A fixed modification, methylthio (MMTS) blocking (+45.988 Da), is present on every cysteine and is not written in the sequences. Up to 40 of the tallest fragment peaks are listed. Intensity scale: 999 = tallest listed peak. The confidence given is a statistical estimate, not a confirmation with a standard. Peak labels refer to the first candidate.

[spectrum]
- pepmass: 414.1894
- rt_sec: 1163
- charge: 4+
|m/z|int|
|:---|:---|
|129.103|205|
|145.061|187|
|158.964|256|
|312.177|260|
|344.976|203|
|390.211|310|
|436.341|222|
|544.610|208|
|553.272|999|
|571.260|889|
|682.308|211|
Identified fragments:
312.177	y2
571.260	y5
Possible sequences: {"NNHISASGNSTSGDHR": "60%"}
Observed mass: 1652.728 Da

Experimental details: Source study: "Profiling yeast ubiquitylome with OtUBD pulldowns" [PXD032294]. Sample species: Saccharomyces cerevisiae. The study tests an affinity resin built from a high-affinity ubiquitin-binding domain (OtUBD) for enriching ubiquitylated proteins from budding yeast lysates. One experiment compares OtUBD resin with a control resin under native and denaturing lysis. A second compares OtUBD-enriched ubiquitylomes of wild-type yeast with E3 ligase deletion strains (bre1Δ, pib1Δ) by label-free quantitation. Experimental condition: material: whole cell lysate, affinity pulldown eluate; medium: YPD; time: mid-exponential phase. The enzyme used for digestion was trypsin. The instrument used was Q Exactive.